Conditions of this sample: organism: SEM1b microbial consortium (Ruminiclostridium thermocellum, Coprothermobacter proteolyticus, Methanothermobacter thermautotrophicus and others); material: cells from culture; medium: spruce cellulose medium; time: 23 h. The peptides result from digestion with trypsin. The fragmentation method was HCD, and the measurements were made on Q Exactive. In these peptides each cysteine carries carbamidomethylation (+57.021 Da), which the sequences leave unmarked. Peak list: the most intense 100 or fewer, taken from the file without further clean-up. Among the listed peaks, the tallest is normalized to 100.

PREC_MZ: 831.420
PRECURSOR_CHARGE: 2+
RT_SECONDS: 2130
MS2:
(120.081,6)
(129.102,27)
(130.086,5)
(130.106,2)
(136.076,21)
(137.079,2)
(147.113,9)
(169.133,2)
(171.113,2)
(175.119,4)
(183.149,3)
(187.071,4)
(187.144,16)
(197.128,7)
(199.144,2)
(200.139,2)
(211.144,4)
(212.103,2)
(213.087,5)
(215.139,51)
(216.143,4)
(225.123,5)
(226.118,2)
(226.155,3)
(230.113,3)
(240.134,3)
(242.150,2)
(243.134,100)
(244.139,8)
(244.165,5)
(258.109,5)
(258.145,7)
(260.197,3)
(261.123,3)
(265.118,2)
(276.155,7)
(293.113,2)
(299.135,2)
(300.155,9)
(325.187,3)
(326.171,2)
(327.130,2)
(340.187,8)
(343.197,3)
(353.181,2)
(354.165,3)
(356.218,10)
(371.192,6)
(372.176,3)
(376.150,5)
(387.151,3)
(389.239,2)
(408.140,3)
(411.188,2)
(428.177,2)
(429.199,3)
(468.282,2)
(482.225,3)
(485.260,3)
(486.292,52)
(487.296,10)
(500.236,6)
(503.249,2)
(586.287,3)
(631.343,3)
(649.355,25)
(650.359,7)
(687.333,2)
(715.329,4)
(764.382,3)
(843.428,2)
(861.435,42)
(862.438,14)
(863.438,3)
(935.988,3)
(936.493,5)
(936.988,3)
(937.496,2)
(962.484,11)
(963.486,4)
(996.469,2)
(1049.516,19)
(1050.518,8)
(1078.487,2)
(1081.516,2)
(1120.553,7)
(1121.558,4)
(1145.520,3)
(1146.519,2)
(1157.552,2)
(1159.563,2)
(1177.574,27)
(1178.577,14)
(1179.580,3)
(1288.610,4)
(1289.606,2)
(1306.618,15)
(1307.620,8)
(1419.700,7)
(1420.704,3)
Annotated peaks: 147.113 is y1 +K; 276.155 is y2 +Q(deam); 389.239 is y3 +L; 486.292 is y4 +P; 649.355 is y5 +Y; 764.382 is y6 +D; 861.435 is y7 +P; 962.484 is y8 +T; 1049.516 is y9 +S; 1120.553 is y10 +A; 1177.574 is y11 +G; 1306.618 is y12 +E; 1419.700 is y13 +I; 243.134 is b2 +IE; 356.218 is b3 +I; 485.260 is b4 +E; 129.102 is y1-18; 130.086 is y1-17; 258.145 is y2-18; 468.282 is y4-18; 843.428 is y7-18; 1159.563 is y11-18; 1288.610 is y12-18; 225.123 is b2-18; 215.139 is a2; 183.149 is internal PL-28; 187.071 is internal EG; 211.144 is internal PL; 213.087 is internal PD; 258.109 is internal EGA; 261.123 is internal YP; 300.155 is internal IEG; 340.187 is internal PLQ(deam); 354.165 is internal EIE-18; 371.192 is internal IEGA; 372.176 is internal EIE; 376.150 is internal PDY; 429.199 is internal EIEG; 503.249 is internal YPLQ(deam); 586.287 is internal PDYPL; 715.329 is internal PDYPLQ(deam); 136.076 is immonium Y; 130.106 is y1-18 13C; 137.079 is immonium Y 13C; 216.143 is a2 13C; 244.139 is b2 13C; 487.296 is y4 13C; 650.359 is y5 13C; 862.438 is y7 13C; 863.438 is y7 13C2; 963.486 is y8 13C; 1050.518 is y9 13C; 1121.558 is y10 13C; 1178.577 is y11 13C; 1179.580 is y11 13C2; 1289.606 is y12-18 13C; 1307.620 is y12 13C; 1420.704 is y13 13C
Plausible peptides:
1. IEIEGASTPDYPLQ(deam)K, high, 99%
PTMs: deamidation on Q14 | Chemical formula: C74H116N16O27 | Share of listed intensity explained: 83% | Cleavages seen: 13 of 14 | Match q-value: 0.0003 | Organism: Acetivibrio thermocellus | Observed mass: 1660.825 Da | Order not shown by the fragments: I1-E2